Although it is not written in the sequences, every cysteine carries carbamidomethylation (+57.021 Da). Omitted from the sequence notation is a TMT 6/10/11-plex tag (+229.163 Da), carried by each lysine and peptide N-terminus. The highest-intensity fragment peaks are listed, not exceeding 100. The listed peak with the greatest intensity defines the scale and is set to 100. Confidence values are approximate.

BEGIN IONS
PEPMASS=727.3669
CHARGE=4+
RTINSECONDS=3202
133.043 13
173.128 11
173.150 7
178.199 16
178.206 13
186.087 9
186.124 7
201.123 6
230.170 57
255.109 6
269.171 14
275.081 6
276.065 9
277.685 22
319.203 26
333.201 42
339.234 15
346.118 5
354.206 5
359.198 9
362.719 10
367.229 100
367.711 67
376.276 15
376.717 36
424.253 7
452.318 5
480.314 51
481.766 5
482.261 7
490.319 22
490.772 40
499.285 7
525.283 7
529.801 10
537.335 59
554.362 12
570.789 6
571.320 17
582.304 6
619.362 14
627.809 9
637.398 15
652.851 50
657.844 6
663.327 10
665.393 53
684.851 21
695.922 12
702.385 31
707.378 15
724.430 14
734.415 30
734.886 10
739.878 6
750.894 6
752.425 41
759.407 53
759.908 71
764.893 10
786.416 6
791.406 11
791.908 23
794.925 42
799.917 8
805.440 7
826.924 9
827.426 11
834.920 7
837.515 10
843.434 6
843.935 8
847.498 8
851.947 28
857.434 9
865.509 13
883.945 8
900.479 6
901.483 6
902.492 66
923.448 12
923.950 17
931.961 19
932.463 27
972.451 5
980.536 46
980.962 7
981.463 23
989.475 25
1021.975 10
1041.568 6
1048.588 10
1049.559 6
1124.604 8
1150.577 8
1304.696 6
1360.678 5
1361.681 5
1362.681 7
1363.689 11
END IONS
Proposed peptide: HLGQSLDCNANVYM(+15.99)RPWENK (99%)
Mods: oxidation on M14; Elemental formula: C120[13C]8H198N34[15N]2O37S2; Precursor mass error: +0.5 ppm; Explained intensity: 70%; Bonds covered: 17 of 19; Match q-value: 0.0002; Precursor neutral mass: 2905.438 Da
Identified fragments: imm C(cam) = 133.043, internal SL-CO = 173.128, internal GQ = 186.087, internal SL = 201.123, whole tag = 230.170, b3^2+ = 269.171, internal CN = 275.081, internal DC = 276.065, b4^2+ = 333.201, a1 = 339.234, internal CNA = 346.118, b1 = 367.229, b5-H2O^2+ = 367.711, y1 = 376.276, b5^2+ = 376.717, b6-H2O^2+ = 424.253, a2 = 452.318, b2 = 480.314, b7-H2O^2+ = 481.766, b7-NH3^2+ = 482.261, y2 = 490.319, b7^2+ = 490.772, y6^2+ = 529.801, b3 = 537.335, b8^2+ = 570.789, y3 = 619.362, b9^2+ = 627.809, a4 = 637.398, y8-CH4SO^2+ = 652.851, b10^2+ = 663.327, b4 = 665.393, y8^2+ = 684.851, a5 = 724.430, b5-H2O = 734.415, b5 = 752.425, y10-CH4SO^2+ = 759.407, y10-CH4SO^2+ 13C = 759.908, y10^2+ = 791.406, y11-CH4SO^2+ = 794.925, y4 = 805.440, y11^2+ = 826.924, y11^2+ 13C = 827.426, a6 = 837.515, b6-H2O = 847.498, y12-CH4SO^2+ = 851.947, b6 = 865.509, y12^2+ = 883.945, y5 = 902.492, b7 = 980.536, y6-NH3 = 1041.568, y8-CH4SO = 1304.696

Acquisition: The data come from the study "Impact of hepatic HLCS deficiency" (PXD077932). The sample comes from Mus musculus. The proteins underwent trypsin digestion. Measured on Orbitrap Fusion Lumos (HCD).